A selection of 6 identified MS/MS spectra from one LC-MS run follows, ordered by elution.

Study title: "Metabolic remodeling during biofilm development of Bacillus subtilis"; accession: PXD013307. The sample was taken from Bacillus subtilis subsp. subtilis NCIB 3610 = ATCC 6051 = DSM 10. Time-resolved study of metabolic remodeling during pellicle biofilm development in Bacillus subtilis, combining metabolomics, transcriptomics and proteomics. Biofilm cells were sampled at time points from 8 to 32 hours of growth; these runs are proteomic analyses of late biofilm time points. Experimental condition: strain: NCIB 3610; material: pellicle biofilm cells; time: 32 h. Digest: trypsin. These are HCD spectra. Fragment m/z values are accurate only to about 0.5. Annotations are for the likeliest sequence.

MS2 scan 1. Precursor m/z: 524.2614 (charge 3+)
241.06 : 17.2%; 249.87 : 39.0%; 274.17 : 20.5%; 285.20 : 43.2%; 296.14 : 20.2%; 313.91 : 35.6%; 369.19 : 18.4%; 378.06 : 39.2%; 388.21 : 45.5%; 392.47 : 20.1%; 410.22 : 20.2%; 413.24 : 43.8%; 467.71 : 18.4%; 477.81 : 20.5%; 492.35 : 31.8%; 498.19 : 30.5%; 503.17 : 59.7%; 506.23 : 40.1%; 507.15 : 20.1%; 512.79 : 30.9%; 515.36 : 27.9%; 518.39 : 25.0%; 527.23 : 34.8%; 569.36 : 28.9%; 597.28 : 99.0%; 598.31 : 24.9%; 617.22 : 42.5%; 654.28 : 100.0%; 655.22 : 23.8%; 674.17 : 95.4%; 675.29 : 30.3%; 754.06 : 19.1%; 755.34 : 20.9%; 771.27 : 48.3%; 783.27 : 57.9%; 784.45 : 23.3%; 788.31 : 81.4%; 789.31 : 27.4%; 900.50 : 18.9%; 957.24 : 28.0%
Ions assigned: 274.17 y2 +VR, 388.21 y3 +N, 503.17 y4 +D, 617.22 y5 +N, 674.17 y6 +G, 788.31 y7 +N, 285.20 b2 +QR, 413.24 b4 +GA, 597.28 b6 +LA, 654.28 b7 +G, 783.27 b8 +E, 392.47 b8²⁺, 477.81 b10²⁺ +NG, 518.39 prec-H2O³⁺, 598.31 b6 M+1, 655.22 b7 M+1, 675.29 y6 M+1, 784.45 b8 M+1, 789.31 y7 M+1
Rank 1: QRGALAGENGNDNVR
ID confidence: 99%
Taxon: Bacillus subtilis

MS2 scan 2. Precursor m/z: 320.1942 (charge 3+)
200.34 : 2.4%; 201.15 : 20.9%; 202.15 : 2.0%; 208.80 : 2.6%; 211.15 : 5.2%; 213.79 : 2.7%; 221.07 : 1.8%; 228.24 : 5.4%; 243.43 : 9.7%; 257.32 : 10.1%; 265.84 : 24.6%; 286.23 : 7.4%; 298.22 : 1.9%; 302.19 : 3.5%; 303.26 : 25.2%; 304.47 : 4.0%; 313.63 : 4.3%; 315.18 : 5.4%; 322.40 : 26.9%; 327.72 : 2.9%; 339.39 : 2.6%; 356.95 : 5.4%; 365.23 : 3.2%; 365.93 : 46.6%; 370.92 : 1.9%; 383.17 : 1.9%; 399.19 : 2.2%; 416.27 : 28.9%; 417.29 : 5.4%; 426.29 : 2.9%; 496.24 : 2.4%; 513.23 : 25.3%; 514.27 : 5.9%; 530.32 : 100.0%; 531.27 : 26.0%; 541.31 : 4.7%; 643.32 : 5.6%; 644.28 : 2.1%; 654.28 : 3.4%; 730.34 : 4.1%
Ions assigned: 303.26 y2 +KR, 416.27 y3 +I, 530.32 y4 +N, 265.84 y4²⁺, 643.32 y5 +L, 322.40 y5²⁺, 730.34 y6 +S, 365.93 y6²⁺, 513.23 y4-NH3, 211.15 b2-H2O, 201.15 a2, 417.29 y3 M+1, 514.27 y4-NH3 M+1, 531.27 y4 M+1, 644.28 y5 M+1
Rank 1: EVSLNIKR
ID confidence: 99%
Taxon: Bacillus subtilis

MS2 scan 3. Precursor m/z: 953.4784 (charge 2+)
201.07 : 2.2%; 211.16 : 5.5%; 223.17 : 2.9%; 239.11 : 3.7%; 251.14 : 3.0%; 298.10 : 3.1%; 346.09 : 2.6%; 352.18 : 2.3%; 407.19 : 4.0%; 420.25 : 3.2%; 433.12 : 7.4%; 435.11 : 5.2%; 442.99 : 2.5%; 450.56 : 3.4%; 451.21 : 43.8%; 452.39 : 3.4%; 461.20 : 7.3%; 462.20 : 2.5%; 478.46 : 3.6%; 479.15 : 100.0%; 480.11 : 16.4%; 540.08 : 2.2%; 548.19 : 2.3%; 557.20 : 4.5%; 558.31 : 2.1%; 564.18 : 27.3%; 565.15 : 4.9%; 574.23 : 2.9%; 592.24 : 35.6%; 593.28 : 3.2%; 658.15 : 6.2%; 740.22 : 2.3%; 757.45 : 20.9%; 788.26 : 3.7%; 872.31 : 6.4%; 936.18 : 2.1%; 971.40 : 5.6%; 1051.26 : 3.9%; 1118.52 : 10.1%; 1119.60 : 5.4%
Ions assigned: 420.25 y4, 557.20 y5 +H, 757.45 y7 +VT, 872.31 y8 +D, 971.40 y9 +V, 1118.52 y10 +F, 479.15 b4, 592.24 b5 +L, 788.26 b7 +PV, 740.22 y7-NH3, 461.20 b4-H2O, 574.23 b5-H2O, 451.21 a4, 564.18 a5, 480.11 b4 M+1, 558.31 y5 M+1, 593.28 b5 M+1, 1119.60 y10 M+1
Rank 1: [-17.0265]-QETHLPVFVDVTHSTGR
ID confidence: 99%
Taxon: Bacillus subtilis

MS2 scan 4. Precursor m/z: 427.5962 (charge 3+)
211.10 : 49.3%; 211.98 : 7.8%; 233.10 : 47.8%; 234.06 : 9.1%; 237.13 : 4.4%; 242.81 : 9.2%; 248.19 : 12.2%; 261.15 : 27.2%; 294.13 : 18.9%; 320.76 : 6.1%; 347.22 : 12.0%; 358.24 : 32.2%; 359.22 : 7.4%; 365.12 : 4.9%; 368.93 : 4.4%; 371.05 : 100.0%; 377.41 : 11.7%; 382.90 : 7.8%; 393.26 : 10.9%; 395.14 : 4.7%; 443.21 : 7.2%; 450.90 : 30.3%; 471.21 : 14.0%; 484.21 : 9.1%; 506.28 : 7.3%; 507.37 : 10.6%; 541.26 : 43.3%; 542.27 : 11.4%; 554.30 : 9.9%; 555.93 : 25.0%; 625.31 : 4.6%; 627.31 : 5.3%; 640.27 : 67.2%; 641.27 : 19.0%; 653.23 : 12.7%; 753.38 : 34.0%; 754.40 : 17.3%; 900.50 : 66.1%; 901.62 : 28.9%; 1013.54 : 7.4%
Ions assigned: 248.19 y2 +TK, 347.22 y3 +V, 484.21 y4 +H, 242.81 y4²⁺, 541.26 y5 +G, 640.27 y6 +V, 320.76 y6²⁺, 753.38 y7 +I, 377.41 y7²⁺, 900.50 y8 +F, 450.90 y8²⁺, 1013.54 y9 +I, 507.37 y9²⁺, 555.93 y10²⁺ +P, 371.05 y10³⁺ or b7²⁺, 542.27 y5 M+1, 754.40 y7 M+1, 901.62 y8 M+1
Rank 1: GIPIFIVGHVTK
ID confidence: 99%
Taxon: Bacillus subtilis

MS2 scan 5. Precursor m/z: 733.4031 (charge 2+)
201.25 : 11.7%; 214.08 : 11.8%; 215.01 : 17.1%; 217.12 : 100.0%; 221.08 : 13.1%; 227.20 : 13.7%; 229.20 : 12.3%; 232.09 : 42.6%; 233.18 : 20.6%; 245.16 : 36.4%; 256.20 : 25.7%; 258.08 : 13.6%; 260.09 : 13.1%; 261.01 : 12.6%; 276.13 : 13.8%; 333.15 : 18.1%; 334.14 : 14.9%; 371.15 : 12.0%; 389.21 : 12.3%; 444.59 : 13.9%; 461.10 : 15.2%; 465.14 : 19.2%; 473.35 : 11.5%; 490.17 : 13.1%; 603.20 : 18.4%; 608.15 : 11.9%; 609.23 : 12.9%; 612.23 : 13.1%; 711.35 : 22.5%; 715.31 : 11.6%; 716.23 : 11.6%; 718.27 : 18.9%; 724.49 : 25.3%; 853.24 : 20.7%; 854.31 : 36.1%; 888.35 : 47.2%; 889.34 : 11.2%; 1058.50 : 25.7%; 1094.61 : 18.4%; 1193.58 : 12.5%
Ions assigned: 260.09 y2 +LK, 389.21 y3 +E, 490.17 y4 +T, 603.20 y5 +I, 718.27 y6 +D, 888.35 y8 +GL, 444.59 y8²⁺, 1058.50 y10 +GI, 245.16 b2 +MI, 465.14 b4 +YG, 371.15 y3-H2O, 217.12 a2, 724.49 prec-H2O²⁺, 889.34 y8 M+1
Rank 1: MIYGIGLDITELK
ID confidence: 99%
Taxon: Bacillus subtilis

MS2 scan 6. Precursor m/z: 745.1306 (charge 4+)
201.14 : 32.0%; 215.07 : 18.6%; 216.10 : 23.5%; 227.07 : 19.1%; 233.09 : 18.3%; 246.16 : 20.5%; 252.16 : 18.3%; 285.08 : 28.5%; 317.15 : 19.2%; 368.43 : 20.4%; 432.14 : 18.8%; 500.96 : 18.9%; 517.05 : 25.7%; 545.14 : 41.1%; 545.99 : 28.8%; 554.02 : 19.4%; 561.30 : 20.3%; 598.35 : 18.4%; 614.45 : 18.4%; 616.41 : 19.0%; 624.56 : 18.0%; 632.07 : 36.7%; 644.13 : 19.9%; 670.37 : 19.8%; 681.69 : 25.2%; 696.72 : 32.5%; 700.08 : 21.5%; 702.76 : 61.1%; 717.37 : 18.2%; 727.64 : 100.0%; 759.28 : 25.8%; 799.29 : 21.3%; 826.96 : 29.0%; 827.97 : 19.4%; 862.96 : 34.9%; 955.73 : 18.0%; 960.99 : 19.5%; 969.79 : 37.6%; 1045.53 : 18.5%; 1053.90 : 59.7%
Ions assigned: 246.16 y2 +VK, 826.96 y14²⁺, 969.79 y17²⁺ +TLA, 1053.90 y19²⁺ +PA, 702.76 y19³⁺, 432.14 b4, 545.14 b5 +I, 644.13 b6 +V, 759.28 b7 +D, 727.64 b14²⁺, 233.09 a2, 670.37 y11²⁺ or y18³⁺
Rank 1: MENGIVDLPATLAEALEEFKSNEVMVK
ID confidence: 90%
Taxon: Bacillus subtilis